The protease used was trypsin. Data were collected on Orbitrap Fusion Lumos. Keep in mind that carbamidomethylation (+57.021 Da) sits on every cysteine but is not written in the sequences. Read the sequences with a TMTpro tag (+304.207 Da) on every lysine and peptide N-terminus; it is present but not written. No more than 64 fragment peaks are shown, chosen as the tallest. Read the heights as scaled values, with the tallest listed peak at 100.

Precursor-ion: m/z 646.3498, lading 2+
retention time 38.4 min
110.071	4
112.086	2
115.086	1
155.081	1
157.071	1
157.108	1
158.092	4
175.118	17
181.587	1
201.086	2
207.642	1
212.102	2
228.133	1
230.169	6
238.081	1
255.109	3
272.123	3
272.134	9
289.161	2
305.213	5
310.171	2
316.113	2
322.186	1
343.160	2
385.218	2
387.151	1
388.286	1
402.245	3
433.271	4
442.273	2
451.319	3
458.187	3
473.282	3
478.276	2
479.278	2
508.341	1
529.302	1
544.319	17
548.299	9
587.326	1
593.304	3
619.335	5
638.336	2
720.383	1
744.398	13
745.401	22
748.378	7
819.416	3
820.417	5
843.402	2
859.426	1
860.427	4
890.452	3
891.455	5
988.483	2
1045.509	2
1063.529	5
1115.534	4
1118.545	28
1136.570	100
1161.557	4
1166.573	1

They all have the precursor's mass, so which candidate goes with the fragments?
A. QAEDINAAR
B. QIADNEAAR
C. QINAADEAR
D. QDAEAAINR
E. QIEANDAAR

Option D. Per candidate, the matched b and y ions number 5 for A, 3 for B, 3 for C, 13 for D and 3 for E.

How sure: 99%
Ions assigned:
- 112.09: imm. R-NH3
- 157.11: y1-H2O
- 158.09: y1-NH3
- 175.12: y1
- 272.12: internal AEA
- 272.13: y2-NH3
- 289.16: y2
- 305.21: tag ion
- 316.11: internal DAE
- 343.16: internal AEAA
- 385.22: y3-NH3
- 387.15: internal DAEA
- 402.25: y3
- 433.27: b1
- 473.28: y4
- 544.32: y5
- 548.30: b2
- 619.34: b3
- 720.38: a4
- 744.40: y7
- 748.38: b4
- 819.42: b5
- 859.43: y8
- 890.45: b6